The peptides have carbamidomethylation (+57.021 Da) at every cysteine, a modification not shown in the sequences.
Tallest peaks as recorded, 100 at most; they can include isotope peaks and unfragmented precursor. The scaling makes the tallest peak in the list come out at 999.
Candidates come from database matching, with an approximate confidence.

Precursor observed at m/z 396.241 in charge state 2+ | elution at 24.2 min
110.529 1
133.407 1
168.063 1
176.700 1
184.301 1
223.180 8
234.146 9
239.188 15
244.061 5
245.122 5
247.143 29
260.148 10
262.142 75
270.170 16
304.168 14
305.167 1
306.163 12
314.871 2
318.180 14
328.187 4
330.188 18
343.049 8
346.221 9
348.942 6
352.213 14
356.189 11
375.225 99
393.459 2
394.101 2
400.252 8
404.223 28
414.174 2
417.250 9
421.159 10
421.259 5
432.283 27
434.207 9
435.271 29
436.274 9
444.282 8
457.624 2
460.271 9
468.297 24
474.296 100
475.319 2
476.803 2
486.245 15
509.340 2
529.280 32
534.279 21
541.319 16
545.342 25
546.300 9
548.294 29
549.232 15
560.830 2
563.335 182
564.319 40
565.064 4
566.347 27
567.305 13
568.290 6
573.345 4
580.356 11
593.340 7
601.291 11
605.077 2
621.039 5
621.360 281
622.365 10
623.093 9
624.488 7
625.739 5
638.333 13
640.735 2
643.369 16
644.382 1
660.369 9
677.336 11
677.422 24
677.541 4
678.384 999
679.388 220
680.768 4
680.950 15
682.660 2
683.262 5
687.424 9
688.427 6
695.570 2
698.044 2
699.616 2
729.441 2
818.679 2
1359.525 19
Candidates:
- LGFVIDK: 0.99
Calculated mass: 790.4589 Da; Bonds covered: 5 of 6; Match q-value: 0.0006
Interpreted peaks: 678.384 (y6) | 621.360 (y5) | 679.388 (y6 isotope) | 474.296 (y4) | 375.225 (y3) | 262.142 (y2) | 247.143 (int(FV)) | 304.168 (int(GFV)) | 318.180 (b3) | 622.365 (y5 isotope) | 417.250 (b4) | 660.369 (y6-H2O) | 328.187 (int(VID))

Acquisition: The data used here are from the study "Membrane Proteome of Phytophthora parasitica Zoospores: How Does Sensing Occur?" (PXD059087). The material is from Phytophthora nicotianae. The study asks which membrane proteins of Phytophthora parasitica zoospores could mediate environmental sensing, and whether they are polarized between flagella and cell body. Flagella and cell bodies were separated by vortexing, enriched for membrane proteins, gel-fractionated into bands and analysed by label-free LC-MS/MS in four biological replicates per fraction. Sample conditions: material: zoospore flagella membrane fraction; time: zoospore stage; medium: V8 liquid medium, then 2% water agar for 7 days, zoospores released in water; extract: membrane-enriched (Mem-PER), SDS-PAGE gel band in-gel tryptic digest. The enzyme used for digestion was trypsin. Measurements were performed with timsTOF Pro as the instrument.